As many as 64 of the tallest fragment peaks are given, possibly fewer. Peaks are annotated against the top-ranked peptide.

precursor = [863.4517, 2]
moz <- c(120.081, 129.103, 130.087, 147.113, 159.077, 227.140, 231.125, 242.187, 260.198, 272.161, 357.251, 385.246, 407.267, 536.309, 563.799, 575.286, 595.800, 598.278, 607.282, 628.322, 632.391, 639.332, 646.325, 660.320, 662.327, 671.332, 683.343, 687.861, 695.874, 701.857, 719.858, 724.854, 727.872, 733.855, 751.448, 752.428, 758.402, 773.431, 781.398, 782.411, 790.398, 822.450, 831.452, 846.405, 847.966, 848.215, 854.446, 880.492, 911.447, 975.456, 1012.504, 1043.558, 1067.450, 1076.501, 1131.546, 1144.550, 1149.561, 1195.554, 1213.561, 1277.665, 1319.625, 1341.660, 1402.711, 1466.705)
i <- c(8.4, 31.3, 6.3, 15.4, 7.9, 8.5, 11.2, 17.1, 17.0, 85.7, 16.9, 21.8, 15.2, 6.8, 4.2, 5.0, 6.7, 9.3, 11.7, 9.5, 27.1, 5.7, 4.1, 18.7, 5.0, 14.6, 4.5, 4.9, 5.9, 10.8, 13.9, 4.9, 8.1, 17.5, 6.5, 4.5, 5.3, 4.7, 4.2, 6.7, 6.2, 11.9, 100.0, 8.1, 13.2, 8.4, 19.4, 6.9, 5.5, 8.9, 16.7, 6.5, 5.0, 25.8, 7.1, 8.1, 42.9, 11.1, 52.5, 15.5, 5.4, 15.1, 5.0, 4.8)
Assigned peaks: imm. F 120.081, y1-H2O 129.103, y1-NH3 130.087, y1 147.113, b2 159.077, y2-H2O 242.187, y2 260.198, b3 272.161, a4 357.251, b4 385.246, y3 407.267, y4 536.309, y9-CH4SO++ 575.286, b10++ 595.800, y9-H2O++ 598.278, y9++ 607.282, b6-H2O 632.391, y10-CH4SO++ 639.332, b11++ 660.320, y10-H2O++ 662.327, y10++ 671.332, y5 683.343, y11-CH4SO++ 695.874, b12-H2O++ 724.854, y11++ 727.872, b12++ 733.855, b7 751.448, b13-H2O++ 781.398, y6-CH4SO 782.411, b13++ 790.398, precursor-CH4SO++ 831.452, y6 846.405, precursor-H2O++ 854.446, b8 880.492, y7 975.456, y8-CH4SO 1012.504, b9 1043.558, y8 1076.501, y9-CH4SO 1149.561, y9-H2O 1195.554, y9 1213.561, y10-CH4SO 1277.665, b11 1319.625, y10 1341.660, b12-CH4SO 1402.711, b12 1466.705
Rank 1: TGLIKHTEYM(+15.99)EFLK
Est. probability: 99%
PTMs: oxidation on M10; Matched intensity: 84%; Bonds covered: 12 of 13; Protein match: cGMP-dependent protein kinase 1 (PRKG1, Q13976); Location: 204-217; Organism: Homo sapiens; Residues whose order the peaks leave open: T1-G2

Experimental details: Source species: Homo sapiens. The protease used was trypsin. Ion dissociation was performed by HCD.